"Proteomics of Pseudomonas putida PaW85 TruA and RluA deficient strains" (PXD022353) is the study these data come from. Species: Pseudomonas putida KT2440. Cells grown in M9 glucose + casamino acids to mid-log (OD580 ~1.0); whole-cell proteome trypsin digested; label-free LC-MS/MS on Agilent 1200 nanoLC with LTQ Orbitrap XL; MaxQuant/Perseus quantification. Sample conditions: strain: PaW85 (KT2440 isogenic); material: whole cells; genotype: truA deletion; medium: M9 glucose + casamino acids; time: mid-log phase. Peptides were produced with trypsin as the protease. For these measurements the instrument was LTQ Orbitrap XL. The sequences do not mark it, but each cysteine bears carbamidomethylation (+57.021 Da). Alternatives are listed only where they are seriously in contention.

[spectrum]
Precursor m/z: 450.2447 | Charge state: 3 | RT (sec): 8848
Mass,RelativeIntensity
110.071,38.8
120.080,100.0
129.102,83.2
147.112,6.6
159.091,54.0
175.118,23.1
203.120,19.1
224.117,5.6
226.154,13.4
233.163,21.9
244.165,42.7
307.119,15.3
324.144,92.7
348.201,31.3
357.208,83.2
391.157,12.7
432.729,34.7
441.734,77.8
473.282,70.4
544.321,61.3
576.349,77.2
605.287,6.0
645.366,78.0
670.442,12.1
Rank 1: ITFQDVTAGQLR [0.90]
Mods: none
Precursor mass error: -1.8 ppm
Share of listed intensity explained: 32%
Bond coverage: 5 of 11
From protein: Histidine kinase (PP_4910, Q88DB7)
Taxon: Pseudomonas putida
Measured neutral mass: 1347.712 Da
Residues the ladder does not order: I1-D5, G9-L11
Interpreted peaks:
120.08 → immonium F
175.12 → y1+
473.28 → y4+
544.32 → y5+
605.29 → b5+
645.37 → y6+